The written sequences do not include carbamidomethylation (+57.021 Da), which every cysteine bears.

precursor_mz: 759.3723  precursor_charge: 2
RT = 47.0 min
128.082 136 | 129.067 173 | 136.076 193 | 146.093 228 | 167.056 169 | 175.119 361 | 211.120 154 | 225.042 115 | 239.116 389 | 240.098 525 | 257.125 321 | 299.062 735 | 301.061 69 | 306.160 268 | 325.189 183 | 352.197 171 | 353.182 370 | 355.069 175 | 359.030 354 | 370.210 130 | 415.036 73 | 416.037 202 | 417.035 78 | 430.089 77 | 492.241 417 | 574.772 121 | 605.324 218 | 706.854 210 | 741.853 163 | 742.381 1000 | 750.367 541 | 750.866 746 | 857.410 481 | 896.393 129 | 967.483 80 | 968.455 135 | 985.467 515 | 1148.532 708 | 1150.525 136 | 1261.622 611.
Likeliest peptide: QQLYQDHLWMR (0.99)
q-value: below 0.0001
Source protein: nitrate reductase (quinone) (narG, Q577B4)
Location: 1045-1055
Protein's organism: Brucella abortus
Neutral mass: 1516.730 Da
Order not shown by the fragments: none
Fragment annotation: 136.08 imm(Y), 175.12 y_1, 239.12 b_2-H2O, 240.10 b_2-NH3, 257.13 b_2, 306.16 y_2, 352.20 b_3-H2O, 353.18 b_3-NH3, 370.21 b_3, 492.24 y_3, 574.77 y_8^2, 605.32 y_4, 742.38 y_5, 750.37 precursor-H2O^2, 750.87 precursor-H2O^2 isotope, 857.41 y_6, 896.39 b_7-NH3, 985.47 y_7, 1148.53 y_8, 1261.62 y_9

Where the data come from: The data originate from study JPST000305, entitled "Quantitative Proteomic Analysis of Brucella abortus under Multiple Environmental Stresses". Species sampled: Brucella abortus. Brucella abortus was exposed for 3 h to seven single stresses (serum, nutrient starvation, acid/heat/salt/osmotic, peroxide/nitric oxide, oxygen deficiency, iron limitation, polymyxin B) and a combined multi-stress, then compared with a control grown in tryptic soy broth. Label-free proteomics quantified the proteome changes, with two biological and two technical replicates per condition. Recorded for this sample: strain: 104-M; material: cells. The digest was prepared with trypsin. Mass spectrometer used: Q Exactive.